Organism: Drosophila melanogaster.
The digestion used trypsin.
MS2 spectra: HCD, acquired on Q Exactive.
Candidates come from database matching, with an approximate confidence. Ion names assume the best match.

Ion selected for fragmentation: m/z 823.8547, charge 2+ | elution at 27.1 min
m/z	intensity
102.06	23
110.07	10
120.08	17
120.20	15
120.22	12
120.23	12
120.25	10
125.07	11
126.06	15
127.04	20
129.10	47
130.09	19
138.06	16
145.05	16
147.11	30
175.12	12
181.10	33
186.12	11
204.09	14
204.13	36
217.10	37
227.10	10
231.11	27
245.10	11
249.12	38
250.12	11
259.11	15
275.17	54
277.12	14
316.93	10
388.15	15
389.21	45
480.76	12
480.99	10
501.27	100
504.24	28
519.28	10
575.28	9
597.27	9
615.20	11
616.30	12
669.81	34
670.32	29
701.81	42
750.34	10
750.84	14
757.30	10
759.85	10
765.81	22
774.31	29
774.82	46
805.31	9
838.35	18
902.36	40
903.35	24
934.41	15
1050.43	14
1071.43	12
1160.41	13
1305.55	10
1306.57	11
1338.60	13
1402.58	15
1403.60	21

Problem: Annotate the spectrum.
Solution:
147.11,y1 +K
204.13,y2 +G
275.17,y3 +A
501.27,y5 +PE
616.30,y6 +D
1050.43,y10
1305.55,y13 +PSA
701.81,y14++ +P
750.34,y15++ +P
245.10,b2 +M(ox)P
597.27,b6
129.10,y1-H2O
130.09,y1-NH3
186.12,y2-H2O
181.10,b2-CH4SO
217.10,a2
102.06,immonium E
750.84,y15++ iso1
1306.57,y13 iso1

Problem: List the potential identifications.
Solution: M(ox)PPPSAAM(ox)TDDPEAGK
Reliability: confident, 99%
Other contenders: none

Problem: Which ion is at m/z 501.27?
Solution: The ion observed at m/z 501.27 is y5. It represents the last 5 residues (PEAGK), charge 1+.

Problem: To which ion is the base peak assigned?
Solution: The annotation at m/z 501.27 is y5, which stands for the last 5 residues (PEAGK), charge 1+.

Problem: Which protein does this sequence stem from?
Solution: ATP-dependent RNA helicase DHX8 (pea, A1Z9L3), residues 271 to 286.